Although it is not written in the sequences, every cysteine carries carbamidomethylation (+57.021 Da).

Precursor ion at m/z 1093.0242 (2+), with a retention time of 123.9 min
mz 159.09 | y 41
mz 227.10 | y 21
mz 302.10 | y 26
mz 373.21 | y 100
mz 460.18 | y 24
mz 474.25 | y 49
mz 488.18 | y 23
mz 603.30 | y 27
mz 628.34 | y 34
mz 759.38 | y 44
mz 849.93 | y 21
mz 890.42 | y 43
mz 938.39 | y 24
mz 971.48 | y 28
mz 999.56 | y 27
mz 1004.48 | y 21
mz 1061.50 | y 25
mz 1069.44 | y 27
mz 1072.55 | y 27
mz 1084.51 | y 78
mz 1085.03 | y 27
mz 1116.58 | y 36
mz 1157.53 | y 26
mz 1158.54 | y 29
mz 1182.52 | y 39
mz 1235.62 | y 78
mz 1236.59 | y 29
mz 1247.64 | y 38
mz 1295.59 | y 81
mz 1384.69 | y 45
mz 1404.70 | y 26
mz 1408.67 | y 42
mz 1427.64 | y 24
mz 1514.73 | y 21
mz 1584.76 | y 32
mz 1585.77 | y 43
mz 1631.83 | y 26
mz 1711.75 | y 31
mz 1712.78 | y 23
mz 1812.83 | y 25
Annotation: 373.21 -> y3 +PEK | 474.25 -> y4 +T | 603.30 -> y5 +E | 759.38 -> y7 +GV | 890.42 -> y8 +M | 1116.58 -> y10 +LI | 1247.64 -> y11 +M | 1384.69 -> y12 +H | 1584.76 -> y14 +AE | 302.10 -> b3 +DEG | 488.18 -> b4 +W | 938.39 -> b8 | 1069.44 -> b9 +M | 1182.52 -> b10 +L | 1295.59 -> b11 +I | 1711.75 -> b15 | 1812.83 -> b16 +T | 460.18 -> a4 | 1084.51 -> precursor-NH3 2+ | 227.10 -> internal PE | 159.09 -> imm. W | 1585.77 -> y14 13C
Rank 1: DEGWLAEHMLIMGVETPEK
Probability correct: 99%
Theoretical neutral mass: 2184.0231 Da; Precursor mass error: +4.9 ppm; Protein: Phosphoenolpyruvate carboxykinase [GTP] (pckG, A0A9E4TSE1); Protein positions: 242-260

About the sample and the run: Conditions of this sample: organism: Loripes orbiculatus with symbionts (Candidatus Thiodiazotropha taylori, Shewanella sp.); material: gill tissue; setting: intertidal seagrass sediment. Proteolytic enzyme: trypsin. The peptide ions were fragmented by HCD; the mass spectrometer was Q Exactive HF.